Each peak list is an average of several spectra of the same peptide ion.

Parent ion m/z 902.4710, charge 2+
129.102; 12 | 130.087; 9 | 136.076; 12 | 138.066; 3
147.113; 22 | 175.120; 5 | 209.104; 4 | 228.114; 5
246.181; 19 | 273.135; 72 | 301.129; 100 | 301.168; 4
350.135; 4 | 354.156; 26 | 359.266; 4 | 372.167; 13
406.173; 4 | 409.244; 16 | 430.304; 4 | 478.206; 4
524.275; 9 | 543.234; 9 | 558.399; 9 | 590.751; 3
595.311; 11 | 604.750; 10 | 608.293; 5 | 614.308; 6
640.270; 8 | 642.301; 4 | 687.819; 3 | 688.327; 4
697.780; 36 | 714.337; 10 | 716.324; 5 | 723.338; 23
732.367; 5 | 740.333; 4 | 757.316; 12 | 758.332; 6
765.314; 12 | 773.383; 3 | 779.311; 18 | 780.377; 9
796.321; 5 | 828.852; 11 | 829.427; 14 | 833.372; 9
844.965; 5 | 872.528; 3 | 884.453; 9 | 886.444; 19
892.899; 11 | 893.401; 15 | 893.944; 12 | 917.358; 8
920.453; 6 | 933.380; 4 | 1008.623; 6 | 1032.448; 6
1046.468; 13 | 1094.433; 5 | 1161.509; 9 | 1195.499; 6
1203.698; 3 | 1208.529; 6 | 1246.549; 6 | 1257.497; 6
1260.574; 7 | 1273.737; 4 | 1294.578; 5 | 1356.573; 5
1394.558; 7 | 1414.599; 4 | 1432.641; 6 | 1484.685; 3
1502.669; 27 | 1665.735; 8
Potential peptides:
1. DSAQEAGHHVVDKAIVK, 99%
Modifications: none | Monoisotopic mass: 1802.9275 Da | Explained intensity: 20% | Bonds covered: 10 of 16 | Organism: Escherichia coli | Stretches of unproven order: S2-E5, A6-H8, V11-D12
Ions assigned:
ion	m/z
b14 2+	723.338
y1	147.113
y2	246.181
b16 2+	829.427
y1-H2O	129.102
b14-H2O 2+	714.337
y5	558.399
y1-NH3	130.087
b12	1246.549
b10	1032.448
y9	1008.623
b8	796.321
y16 2+	844.965
y3	359.266
y12	1273.737
y4	430.304
b13 2+ M+1	688.327
b9	933.380
b13 2+	687.819

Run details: Species: Escherichia coli. For these spectra the fragmentation method was HCD.